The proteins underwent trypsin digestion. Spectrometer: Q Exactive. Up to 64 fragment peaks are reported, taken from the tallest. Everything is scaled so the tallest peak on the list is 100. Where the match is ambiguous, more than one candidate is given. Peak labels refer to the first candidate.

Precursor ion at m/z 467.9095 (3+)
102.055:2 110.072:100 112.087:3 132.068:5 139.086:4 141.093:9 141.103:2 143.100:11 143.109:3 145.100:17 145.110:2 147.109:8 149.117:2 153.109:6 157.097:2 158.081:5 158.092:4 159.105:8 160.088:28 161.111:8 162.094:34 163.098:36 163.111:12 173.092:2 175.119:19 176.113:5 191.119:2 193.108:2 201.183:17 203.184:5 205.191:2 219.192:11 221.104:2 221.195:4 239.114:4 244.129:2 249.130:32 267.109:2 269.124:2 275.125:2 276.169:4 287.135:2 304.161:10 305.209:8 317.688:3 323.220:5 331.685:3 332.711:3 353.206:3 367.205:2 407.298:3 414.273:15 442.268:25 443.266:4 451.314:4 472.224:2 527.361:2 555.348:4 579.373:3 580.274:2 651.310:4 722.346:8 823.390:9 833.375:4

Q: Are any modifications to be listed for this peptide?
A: Yes. Present: an iTRAQ 8-plex tag on the N-terminus.

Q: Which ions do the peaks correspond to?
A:
| m/z | ion |
|---|---|
| 102.055 | imm E |
| 110.072 | imm H |
| 112.087 | imm R-NH3 |
| 158.092 | y1-NH3 |
| 175.119 | y1 |
| 244.129 | internal TAA |
| 287.135 | y2-NH3 |
| 304.161 | y2 |
| 331.685 | b3-H2O^2 |
| 367.205 | b4-H2O^2 |
| 414.273 | a1 |
| 442.268 | b1 |
| 580.274 | y4 |
| 651.310 | y5 |
| 722.346 | y6 |
| 823.390 | y7 |

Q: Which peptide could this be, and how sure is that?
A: [iTRAQ8plex]-HHTAAFEER (99%)

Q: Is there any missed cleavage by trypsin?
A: The peptide contains none.